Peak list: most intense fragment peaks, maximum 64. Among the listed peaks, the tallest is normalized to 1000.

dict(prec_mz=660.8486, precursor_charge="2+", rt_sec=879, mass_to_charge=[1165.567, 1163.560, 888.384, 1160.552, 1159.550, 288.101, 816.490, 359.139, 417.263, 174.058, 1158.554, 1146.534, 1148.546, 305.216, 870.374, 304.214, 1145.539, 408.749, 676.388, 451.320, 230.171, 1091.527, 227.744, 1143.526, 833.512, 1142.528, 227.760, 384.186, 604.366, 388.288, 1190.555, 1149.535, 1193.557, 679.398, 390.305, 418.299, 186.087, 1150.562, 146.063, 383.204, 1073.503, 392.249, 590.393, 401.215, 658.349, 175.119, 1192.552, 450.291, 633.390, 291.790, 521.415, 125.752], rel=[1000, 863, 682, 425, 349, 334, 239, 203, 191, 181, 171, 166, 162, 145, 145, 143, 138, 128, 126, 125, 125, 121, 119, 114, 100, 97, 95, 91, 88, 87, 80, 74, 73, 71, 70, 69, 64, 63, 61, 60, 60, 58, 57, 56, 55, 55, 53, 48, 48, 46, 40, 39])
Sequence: (ac)-MNAEPERK(tmtpro) - 0.95
PTMs: acetylation on the N-terminus and a TMTpro tag on K8 | Formula: C49[13C]7H94N14[15N]2O18S | Calculated monoisotopic mass: 1319.6828 Da | Bonds covered: 5 of 7 | Species: Homo sapiens | Order not shown by the fragments: P5-R7
Labelled peaks: y1 = 451.320 | y4 = 833.512 | y4^2+ = 417.263 | b1 = 174.058 | b2 = 288.101 | b3 = 359.139 | b7 = 870.374 | y2-NH3 = 590.393 | y4-NH3 = 816.490 | y4-NH3^2+ = 408.749 | a1 = 146.063 | PER internal = 383.204 | cleaved tag = 305.216

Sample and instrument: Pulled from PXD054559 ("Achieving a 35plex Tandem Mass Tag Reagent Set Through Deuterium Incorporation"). Sampled organism(s): Homo sapiens. The sample: material: cells. The protease used was trypsin. Method used for fragmentation: HCD.